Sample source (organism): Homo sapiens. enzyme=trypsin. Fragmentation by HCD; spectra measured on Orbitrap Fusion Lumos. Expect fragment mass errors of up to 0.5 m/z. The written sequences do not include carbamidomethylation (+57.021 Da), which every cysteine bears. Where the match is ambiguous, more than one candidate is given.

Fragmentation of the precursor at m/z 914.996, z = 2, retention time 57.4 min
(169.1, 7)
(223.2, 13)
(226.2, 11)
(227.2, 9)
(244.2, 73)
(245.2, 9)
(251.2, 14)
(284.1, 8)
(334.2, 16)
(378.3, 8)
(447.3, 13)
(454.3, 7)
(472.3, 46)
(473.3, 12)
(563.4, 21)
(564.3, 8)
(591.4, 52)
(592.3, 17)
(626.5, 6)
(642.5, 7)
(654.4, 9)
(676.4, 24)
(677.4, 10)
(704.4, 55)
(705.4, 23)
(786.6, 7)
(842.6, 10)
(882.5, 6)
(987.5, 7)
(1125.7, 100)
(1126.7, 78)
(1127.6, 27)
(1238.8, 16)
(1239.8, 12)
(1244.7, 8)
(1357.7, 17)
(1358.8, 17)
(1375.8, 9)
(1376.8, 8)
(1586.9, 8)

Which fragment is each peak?
1125.7 y11, 1126.7 y11+i, 244.2 y2, 704.4 b7, 591.4 b6, 472.3 y4, 676.4 a7, 705.4 b7+i, 563.4 a6 or y11(2+), 592.3 b6+i, 1358.8 y13-NH3, 1357.7 b14, 1238.8 y12, 473.3 y4+i, 1239.8 y12+i, 226.2 y2-H2O, 842.6 y8, 1375.8 y13, 1376.8 y13+i, 1244.7 b13, 987.5 b10, 642.5 y6, 786.6 y15(2+)

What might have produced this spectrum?
AGEPVHIPADVTGLPMPK (good)

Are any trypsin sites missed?
None present.

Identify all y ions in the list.
y2, y4, y6, y8, y11, y12, y13 and y15.